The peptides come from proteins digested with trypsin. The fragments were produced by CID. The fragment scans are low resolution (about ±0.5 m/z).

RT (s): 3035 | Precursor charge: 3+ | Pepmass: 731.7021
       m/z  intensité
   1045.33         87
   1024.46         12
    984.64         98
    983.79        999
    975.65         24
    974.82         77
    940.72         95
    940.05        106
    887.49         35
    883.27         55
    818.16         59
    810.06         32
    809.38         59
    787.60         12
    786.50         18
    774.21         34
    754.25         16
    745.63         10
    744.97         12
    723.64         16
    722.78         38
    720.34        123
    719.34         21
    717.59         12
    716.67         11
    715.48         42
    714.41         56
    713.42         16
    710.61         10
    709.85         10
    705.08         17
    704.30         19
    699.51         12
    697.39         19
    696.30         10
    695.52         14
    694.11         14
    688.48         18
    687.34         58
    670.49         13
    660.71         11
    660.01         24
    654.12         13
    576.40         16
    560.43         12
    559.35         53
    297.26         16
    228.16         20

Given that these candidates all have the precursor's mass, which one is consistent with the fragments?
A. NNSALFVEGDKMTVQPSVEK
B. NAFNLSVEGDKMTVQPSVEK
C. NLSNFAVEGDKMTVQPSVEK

The answer is C. Totals of matched b and y ions: 11 for A, 12 for B and 17 for C.

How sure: firm, 99%
Labelled peaks:
| m/z | ion |
|---|---|
| 687.34 | y6 |
| 887.49 | y8 |
| 660.01 | y12²⁺ |
| 774.21 | y14²⁺ |
| 883.27 | y16²⁺ |
| 940.05 | y17²⁺ |
| 983.79 | y18²⁺ |
| 818.16 | b15²⁺ |
| 688.48 | y6 iso1 |